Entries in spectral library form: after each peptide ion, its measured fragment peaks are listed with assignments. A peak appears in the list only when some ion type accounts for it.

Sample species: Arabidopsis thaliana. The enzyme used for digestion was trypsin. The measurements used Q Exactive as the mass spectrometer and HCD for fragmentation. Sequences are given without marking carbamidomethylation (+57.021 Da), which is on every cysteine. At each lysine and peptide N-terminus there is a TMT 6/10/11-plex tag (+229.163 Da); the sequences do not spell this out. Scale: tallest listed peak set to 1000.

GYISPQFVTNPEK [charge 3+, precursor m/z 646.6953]
120.081=357 <immonium F>
226.118=266 <PQ internal>
230.170=244 <cleaved tag>
301.689=225 <y3^2>
376.275=305 <y1>
450.254=129 <b2>
487.308=65 <y2-H2O>
505.318=160 <y2>
563.338=268 <b3>
584.361=45 <y3-H2O>
602.370=1000 <y3>
632.361=187 <b4-H2O>
650.371=867 <b4>
716.410=227 <y4>
817.462=289 <y5>
847.487=118 <a6>
875.482=770 <b6>
916.522=62 <y6>
994.553=91 <a7>
1022.550=217 <b7>
1121.610=53 <b8>
P(correct): 0.99

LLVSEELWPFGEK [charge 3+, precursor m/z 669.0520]
102.054=26 <immonium E>
120.080=50 <immonium F>
159.091=730 <immonium W>
217.133=173 <PF-CO internal>
230.170=117 <cleaved tag>
245.128=78 <PF internal>
302.148=27 <PFG internal>
343.253=59 <b1>
376.275=187 <y1>
403.733=229 <y5^2>
456.337=119 <b2>
505.316=71 <y2>
555.406=199 <b3>
562.339=523 <y3>
624.433=46 <b4-H2O>
642.436=78 <b4>
709.407=439 <y4>
743.490=35 <a5>
753.462=31 <b5-H2O>
771.481=254 <b5>
788.456=24 <y5-H2O>
806.461=1000 <y5>
872.526=111 <a6>
900.523=990 <b6>
985.612=84 <a7>
992.541=43 <y6>
1013.607=619 <b7>
1171.695=47 <a8>
1199.680=47 <b8>
P(correct): 0.99

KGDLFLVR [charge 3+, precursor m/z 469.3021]
120.081=99 <immonium F>
158.093=142 <y1-NH3>
175.119=868 <y1>
230.170=317 <cleaved tag>
257.161=108 <y2-NH3>
261.160=64 <LF internal>
380.242=1000 <b3^2>
436.784=410 <b4^2>
510.318=878 <b5^2>
534.341=90 <y4>
566.861=363 <b6^2>
647.425=337 <y5>
819.473=70 <y7>
P(correct): 0.99

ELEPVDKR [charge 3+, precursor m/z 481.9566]
175.119=108 <y1>
230.170=208 <cleaved tag>
266.692=1000 <y2^2>
331.217=35 <a1>
359.212=129 <b1>
422.266=233 <y5^2>
444.300=31 <a2>
472.294=141 <b2>
515.353=35 <y2-NH3>
532.376=40 <y2>
543.329=62 <y7^2>
573.344=73 <a3>
601.339=454 <b3>
630.377=74 <y3-NH3>
797.466=29 <b5>
843.519=42 <y5>
912.487=317 <b6>
P(correct): 0.99

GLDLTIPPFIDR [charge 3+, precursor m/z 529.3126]
120.081=73 <immonium F>
175.119=305 <y1>
217.133=83 <PF-CO internal>
230.169=72 <cleaved tag>
245.128=134 <PF internal>
273.118=39 <y2-NH3>
287.191=37 <b1>
324.178=336 <y5^2>
372.705=538 <y6^2>
400.274=74 <b2>
403.229=111 <y3>
473.239=39 <PFID internal>
515.301=765 <b3>
550.297=214 <y4>
570.291=70 <PPFID internal>
628.385=451 <b4>
630.327=50 <y5-NH3>
647.350=809 <y5>
701.436=152 <a5>
711.424=797 <b5-H2O>
726.392=63 <y6-H2O>
727.381=85 <y6-NH3>
729.433=938 <b5>
744.403=1000 <y6>
814.524=79 <a6>
824.503=82 <b6-H2O>
842.519=130 <b6>
P(correct): 0.90

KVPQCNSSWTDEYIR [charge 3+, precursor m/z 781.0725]
136.076=209 <immonium Y>
175.119=605 <y1>
230.170=634 <cleaved tag>
294.217=523 <b1^2>
343.751=724 <b2^2>
451.266=300 <y3>
456.307=412 <b4^2>
536.323=289 <b5^2>
580.308=1000 <y4>
587.428=566 <b1>
593.344=405 <b6^2>
636.861=410 <b7^2>
658.499=178 <a2>
671.371=186 <b8-H2O^2>
680.375=513 <b8^2>
686.496=493 <b2>
695.339=178 <y5>
775.067=228 <prec-H2O^3>
775.400=880 <prec-NH3^3>
796.383=380 <y6>
881.454=718 <b11^2>
945.977=444 <b12^2>
982.460=322 <y7>
1069.494=350 <y8>
1156.526=301 <y9>
1270.569=225 <y10>
P(correct): 0.99